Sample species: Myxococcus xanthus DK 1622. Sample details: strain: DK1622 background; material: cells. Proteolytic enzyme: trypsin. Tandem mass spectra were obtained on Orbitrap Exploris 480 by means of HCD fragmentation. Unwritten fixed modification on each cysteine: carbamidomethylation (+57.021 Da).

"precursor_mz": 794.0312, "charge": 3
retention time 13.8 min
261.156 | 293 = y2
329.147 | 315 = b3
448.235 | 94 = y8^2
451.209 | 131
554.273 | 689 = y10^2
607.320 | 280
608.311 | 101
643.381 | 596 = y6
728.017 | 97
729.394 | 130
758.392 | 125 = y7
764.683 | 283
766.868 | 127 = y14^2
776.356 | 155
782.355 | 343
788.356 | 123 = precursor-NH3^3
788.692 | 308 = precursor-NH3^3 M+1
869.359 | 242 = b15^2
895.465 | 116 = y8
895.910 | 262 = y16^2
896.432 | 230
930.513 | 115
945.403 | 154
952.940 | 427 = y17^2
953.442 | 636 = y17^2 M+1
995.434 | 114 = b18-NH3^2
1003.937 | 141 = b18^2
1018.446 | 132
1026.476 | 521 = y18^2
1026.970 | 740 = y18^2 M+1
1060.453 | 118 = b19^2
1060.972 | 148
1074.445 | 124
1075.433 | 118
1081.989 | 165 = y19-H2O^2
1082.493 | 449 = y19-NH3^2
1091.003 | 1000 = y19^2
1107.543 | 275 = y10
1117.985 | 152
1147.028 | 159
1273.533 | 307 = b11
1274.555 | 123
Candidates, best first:
- AQEFNEEGRPDPDHDPTAINK (99%)
Modifications: none
Matched intensity: 73%
Backbone bonds with an ion: 11 of 20
Protein: Putative endonuclease Z1 domain-containing protein (MXAN_3602, Q1D6D3)
Species: Myxococcus xanthus
Residues whose order the peaks leave open: A1-Q2, G8-D11, P12-D13, P16-A18, N20-K21